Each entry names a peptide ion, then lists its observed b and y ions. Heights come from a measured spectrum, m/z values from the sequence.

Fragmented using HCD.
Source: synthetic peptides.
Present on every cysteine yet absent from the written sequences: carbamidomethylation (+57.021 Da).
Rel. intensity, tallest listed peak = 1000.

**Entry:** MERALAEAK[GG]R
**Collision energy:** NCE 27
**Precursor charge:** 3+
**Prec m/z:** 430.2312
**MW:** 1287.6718
175.119;180 = y1|244.618;70 = b4^2|244.651;70 = y3^2|261.090;40 = b2|301.160;160 = b5^2|309.172;30 = y4^2|336.679;100 = b6^2|344.690;70 = y5^2|401.200;50 = b7^2|417.191;70 = b3
417.257;340 = y2|488.229;240 = b4|488.294;810 = y3|514.802;190 = y8^2|579.323;1000 = y9^2|601.313;590 = b5|617.337;790 = y4|672.350;640 = b6|688.374;470 = y5|801.392;230 = b7
//

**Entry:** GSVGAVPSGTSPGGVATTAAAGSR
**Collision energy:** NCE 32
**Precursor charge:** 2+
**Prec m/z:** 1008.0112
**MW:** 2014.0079
175.119;30 = y1|244.129;30 = b3|301.151;60 = b4|319.172;20 = y3|372.188;300 = b5|390.210;70 = y4|461.247;30 = y5|471.256;40 = b6|532.284;60 = y6|558.294;30 = y13^2
601.810;20 = y14^2|633.331;30 = y7|734.379;70 = y8|772.887;510 = y18^2|805.416;130 = y9|813.410;20 = b10|822.421;80 = y19^2|961.506;30 = y11|1018.528;40 = y12|1115.580;520 = y13
1202.612;160 = y14|1303.660;40 = y15|1360.682;70 = y16|1447.714;70 = y17|1544.766;1000 = y18|1643.835;20 = y19
//

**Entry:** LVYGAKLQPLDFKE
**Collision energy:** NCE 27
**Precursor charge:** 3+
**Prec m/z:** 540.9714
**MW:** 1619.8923
213.160;210 = b2|276.155;30 = y2|326.171;20 = y5^2|374.697;30 = y6^2|423.224;90 = y3|538.251;30 = y4|559.316;20 = y9^2|594.835;20 = y10^2|623.346;140 = y11^2|704.877;1000 = y12^2
748.388;130 = y6|754.411;80 = y13^2|873.519;10 = b8|876.446;10 = y7|989.530;20 = y8
//

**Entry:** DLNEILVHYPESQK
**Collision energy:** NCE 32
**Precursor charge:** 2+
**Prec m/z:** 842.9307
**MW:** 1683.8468
147.113;260 = y1|229.118;220 = b2|343.161;270 = b3|362.203;230 = y3|472.204;630 = b4|585.288;160 = b5|588.299;1000 = y5|698.372;170 = b6|751.362;440 = y6|888.421;520 = y7
934.499;160 = b8|987.489;330 = y8|1097.563;120 = b9|1100.573;500 = y9|1213.658;200 = y10|1342.700;110 = y11|1456.743;80 = y12
//

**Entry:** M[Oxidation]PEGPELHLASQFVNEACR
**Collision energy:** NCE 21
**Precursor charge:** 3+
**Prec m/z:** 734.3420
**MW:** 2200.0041
245.095;500 = b2|454.203;500 = b8^2|510.745;1000 = b9^2|546.263;1000 = b10^2|649.272;1000 = y5|653.808;500 = b12^2|727.343;1000 = b13^2|748.341;1000 = y6|895.409;1000 = y7|914.444;1000 = y16^2
//

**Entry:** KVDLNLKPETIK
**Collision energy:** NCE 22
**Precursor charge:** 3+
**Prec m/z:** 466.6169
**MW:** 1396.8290
147.113;160 = y1|228.171;20 = b2|260.197;20 = y2|294.174;80 = y5^2|343.198;70 = b3|358.221;40 = y6^2|361.245;50 = y3|406.255;30 = b7^2|414.763;30 = y7^2|471.785;20 = y8^2
519.303;70 = b9^2|528.327;220 = y9^2|569.827;90 = b10^2|570.325;110 = b5|585.840;500 = y10^2|587.340;740 = y5|626.369;180 = b11^2|635.374;1000 = y11^2|683.409;270 = b6|715.435;50 = y6
811.504;30 = b7
//

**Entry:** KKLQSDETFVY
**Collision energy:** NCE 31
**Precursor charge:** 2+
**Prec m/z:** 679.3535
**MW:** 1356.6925
182.081;650 = y1|257.197;80 = b2|281.150;520 = y2|350.703;10 = b6^2|370.281;70 = b3|428.218;20 = y3|465.748;140 = b8^2|498.340;140 = b4|539.282;560 = b9^2|585.372;50 = b5
588.817;330 = b10^2|700.399;100 = b6|829.441;120 = b7|930.489;340 = b8|1077.557;1000 = b9|1176.626;270 = b10
//

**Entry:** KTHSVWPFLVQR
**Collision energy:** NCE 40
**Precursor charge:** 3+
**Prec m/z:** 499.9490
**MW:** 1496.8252
175.119;490 = y1|227.624;20 = b4^2|230.150;20 = b2|277.158;30 = b5^2|303.178;210 = y2|367.209;70 = b3|370.198;70 = b6^2|380.229;130 = y6^2|402.246;600 = y3|418.724;80 = b7^2
454.241;70 = b4|515.330;1000 = y4|553.309;150 = b5|662.398;790 = y5|739.389;100 = b6|759.451;930 = y6|945.531;30 = y7|983.510;10 = b8
//